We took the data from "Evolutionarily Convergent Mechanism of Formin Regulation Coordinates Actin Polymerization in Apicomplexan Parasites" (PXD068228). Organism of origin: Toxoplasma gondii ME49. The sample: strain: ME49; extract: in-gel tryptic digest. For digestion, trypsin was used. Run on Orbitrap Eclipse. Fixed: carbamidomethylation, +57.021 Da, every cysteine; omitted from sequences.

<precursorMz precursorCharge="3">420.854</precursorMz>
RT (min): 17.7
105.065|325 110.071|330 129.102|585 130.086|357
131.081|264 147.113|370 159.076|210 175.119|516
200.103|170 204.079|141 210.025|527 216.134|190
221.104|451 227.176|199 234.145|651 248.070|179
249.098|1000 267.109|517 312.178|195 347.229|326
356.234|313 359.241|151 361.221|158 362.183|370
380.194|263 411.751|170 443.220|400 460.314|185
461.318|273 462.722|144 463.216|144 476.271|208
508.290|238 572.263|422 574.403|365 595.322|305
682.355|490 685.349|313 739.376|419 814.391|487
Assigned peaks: 175.119 is y1, 814.391 is y6, 572.263 is y4, 443.220 is y3, 110.071 is immonium H, 685.349 is y5, 312.178 is y2, 248.070 is b2, 463.216 is y7-NH3^2, 462.722 is y7-H2O^2
Assignment: SCAQELEMHR
Conf.: 0.99
Calculated mass: 1259.5387 Da; Matched intensity: 23%; Backbone bonds with an ion: 7 of 9; Source protein: Arginine decarboxylase (TGME49_280700, A0A125YK43); Protein positions: 938-947; Species: Toxoplasma gondii; Neutral mass: 1259.540 Da; Order not shown by the fragments: S1-C2, A3-Q4